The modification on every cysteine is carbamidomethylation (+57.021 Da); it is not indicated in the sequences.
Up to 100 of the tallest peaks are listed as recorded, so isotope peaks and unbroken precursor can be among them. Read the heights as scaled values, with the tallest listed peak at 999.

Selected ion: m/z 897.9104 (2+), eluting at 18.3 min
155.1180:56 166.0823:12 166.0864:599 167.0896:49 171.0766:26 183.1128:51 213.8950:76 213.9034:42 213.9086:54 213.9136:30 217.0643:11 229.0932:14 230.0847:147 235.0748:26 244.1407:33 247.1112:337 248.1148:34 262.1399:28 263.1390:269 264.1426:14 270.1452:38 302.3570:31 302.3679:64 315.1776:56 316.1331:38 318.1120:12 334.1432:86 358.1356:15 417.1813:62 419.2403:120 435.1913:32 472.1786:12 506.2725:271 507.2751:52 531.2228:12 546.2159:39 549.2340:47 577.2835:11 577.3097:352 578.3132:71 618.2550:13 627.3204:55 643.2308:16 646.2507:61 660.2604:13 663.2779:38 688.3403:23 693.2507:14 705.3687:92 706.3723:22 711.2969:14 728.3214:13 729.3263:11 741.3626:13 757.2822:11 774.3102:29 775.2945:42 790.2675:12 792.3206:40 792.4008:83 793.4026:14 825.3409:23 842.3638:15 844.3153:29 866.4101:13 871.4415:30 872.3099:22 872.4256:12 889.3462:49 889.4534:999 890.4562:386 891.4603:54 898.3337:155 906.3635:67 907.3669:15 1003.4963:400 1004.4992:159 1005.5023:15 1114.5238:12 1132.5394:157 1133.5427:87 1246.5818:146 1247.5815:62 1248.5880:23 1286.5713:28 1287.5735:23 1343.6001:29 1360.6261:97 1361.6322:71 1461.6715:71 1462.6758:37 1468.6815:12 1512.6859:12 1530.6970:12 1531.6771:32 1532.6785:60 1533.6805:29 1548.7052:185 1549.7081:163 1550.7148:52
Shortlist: {"VM(ox)STNNENPSQASRPF": 0.99}
Modifications: oxidation on M2
Formula: C73H115N23O28S
Cleavages seen: 14 of 15
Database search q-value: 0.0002
Specificity: one end was not made by the enzyme
What each peak is: 166.0864 y1, 263.1390 y2, 419.2403 y3, 506.2725 y4, 577.3097 y5, 705.3687 y6, 792.4008 y7, 889.4534 y8, 1003.4963 y9, 1132.5394 y10, 1246.5818 y11, 1360.6261 y12, 1461.6715 y13, 1548.7052 y14, 247.1112 b2, 334.1432 b3, 435.1913 b4, 549.2340 b5, 663.2779 b6, 792.3206 b7, 906.3635 b8, 1532.6785 b14, 688.3403 y6-NH3, 871.4415 y8-H2O, 872.4256 y8-NH3, 1114.5238 y10-H2O, 1343.6001 y12-NH3, 1530.6970 y14-H2O, 1531.6771 y14-NH3, 183.1128 b2-CH4SO, 270.1452 b3-CH4SO, 316.1331 b3-H2O, 417.1813 b4-H2O, 531.2228 b5-H2O, 646.2507 b6-NH3, 728.3214 b7-CH4SO, 774.3102 b7-H2O, 775.2945 b7-NH3, 842.3638 b8-CH4SO, 1468.6815 b14-CH4SO, 217.0643 internal-M(ox)S-H2O, 229.0932 internal-NN, 235.0748 internal-M(ox)S, 244.1407 internal-SR, 315.1776 internal-ASR, 358.1356 internal-NNE, 472.1786 internal-NNEN, 627.3204 internal-PSQASR, 167.0896 y1 13C, 248.1148 b2 13C, 264.1426 y2 13C, 507.2751 y4 13C, 578.3132 y5 13C, 706.3723 y6 13C, 729.3263 b7-CH4SO 13C, 793.4026 y7 13C, 890.4562 y8 13C, 891.4603 y8 13C2, 907.3669 b8 13C, 1004.4992 y9 13C, 1005.5023 y9 13C2, 1133.5427 y10 13C, 1247.5815 y11 13C, 1248.5880 y11 13C2, 1361.6322 y12 13C, 1462.6758 y13 13C, 1533.6805 b14 13C, 1549.7081 y14 13C, 1550.7148 y14 13C2

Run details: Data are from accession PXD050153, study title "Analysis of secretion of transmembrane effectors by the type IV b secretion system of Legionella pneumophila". The biological material was derived from Legionella pneumophila. Protease used: trypsin. Instrument and fragmentation method: Q Exactive, HCD.